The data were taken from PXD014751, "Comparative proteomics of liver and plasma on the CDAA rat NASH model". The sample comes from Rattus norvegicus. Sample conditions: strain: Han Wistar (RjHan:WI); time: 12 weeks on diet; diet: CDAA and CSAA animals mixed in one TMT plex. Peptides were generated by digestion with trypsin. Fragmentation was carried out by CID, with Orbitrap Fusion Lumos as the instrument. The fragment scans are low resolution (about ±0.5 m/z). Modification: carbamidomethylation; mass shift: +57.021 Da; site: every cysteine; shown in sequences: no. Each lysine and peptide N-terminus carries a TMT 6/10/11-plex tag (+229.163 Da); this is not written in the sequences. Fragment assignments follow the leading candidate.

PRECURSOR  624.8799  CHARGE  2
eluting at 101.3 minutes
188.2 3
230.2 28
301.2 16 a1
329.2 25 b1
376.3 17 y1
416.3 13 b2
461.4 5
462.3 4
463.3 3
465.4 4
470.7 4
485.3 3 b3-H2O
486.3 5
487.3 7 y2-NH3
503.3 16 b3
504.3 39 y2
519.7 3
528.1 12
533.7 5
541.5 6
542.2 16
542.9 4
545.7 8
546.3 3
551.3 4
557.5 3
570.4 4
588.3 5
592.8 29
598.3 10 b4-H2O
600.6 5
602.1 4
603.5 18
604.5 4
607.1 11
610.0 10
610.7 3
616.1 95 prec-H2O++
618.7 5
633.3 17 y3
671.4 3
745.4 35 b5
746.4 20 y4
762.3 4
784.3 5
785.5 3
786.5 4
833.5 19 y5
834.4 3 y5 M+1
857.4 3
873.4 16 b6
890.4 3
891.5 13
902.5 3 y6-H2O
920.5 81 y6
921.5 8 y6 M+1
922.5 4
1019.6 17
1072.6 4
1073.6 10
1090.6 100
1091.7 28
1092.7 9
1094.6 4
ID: VSSIEQK
ID confidence: 99%
Monoisotopic mass: 1247.7491 Da
Explained intensity: 51%
Protein: 14-3-3 protein zeta/delta (Ywhaz, P63102)
Observed mass: 1247.745 Da
Specificity: one end was not made by the enzyme
Order not fixed by the main ion series: none